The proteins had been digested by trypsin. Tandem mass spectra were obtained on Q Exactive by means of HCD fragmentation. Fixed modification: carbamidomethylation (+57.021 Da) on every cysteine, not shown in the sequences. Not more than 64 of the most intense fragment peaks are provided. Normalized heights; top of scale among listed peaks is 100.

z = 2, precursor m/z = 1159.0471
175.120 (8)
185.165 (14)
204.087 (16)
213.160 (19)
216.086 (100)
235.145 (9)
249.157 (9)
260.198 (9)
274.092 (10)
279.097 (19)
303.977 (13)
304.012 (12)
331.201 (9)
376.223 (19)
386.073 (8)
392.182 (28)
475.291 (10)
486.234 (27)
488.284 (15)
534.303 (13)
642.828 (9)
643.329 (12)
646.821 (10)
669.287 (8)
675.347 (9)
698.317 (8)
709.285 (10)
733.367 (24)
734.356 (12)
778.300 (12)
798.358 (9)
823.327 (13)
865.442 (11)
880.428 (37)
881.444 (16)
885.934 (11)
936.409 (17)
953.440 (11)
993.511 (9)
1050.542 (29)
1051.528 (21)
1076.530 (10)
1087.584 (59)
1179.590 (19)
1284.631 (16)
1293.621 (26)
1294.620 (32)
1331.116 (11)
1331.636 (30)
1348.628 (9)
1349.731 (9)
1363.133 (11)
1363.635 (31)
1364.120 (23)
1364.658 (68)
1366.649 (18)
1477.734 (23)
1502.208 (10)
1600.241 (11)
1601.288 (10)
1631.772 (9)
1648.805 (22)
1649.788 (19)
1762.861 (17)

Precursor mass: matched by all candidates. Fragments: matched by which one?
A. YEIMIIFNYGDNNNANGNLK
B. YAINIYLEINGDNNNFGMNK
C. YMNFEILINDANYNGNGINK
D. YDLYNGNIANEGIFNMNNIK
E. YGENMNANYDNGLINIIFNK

The answer is D. Looking at matched b and y ions, we get 1 for A, 1 for B, 2 for C, 16 for D and 0 for E.

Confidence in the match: near certain
Ions assigned:
y2 260.198
b2 279.097
b3 392.182
y4 488.284
b5 669.287
b6-NH3 709.285
y6 733.367
b7-NH3 823.327
y7 880.428
b8-NH3 936.409
b8 953.440
y8 993.511
y9 1050.542
y10 1179.590
y11 1293.621
y11 13C 1294.620
y12 1364.658
y13 1477.734
y15-NH3 1631.772
y15 1648.805
y16 1762.861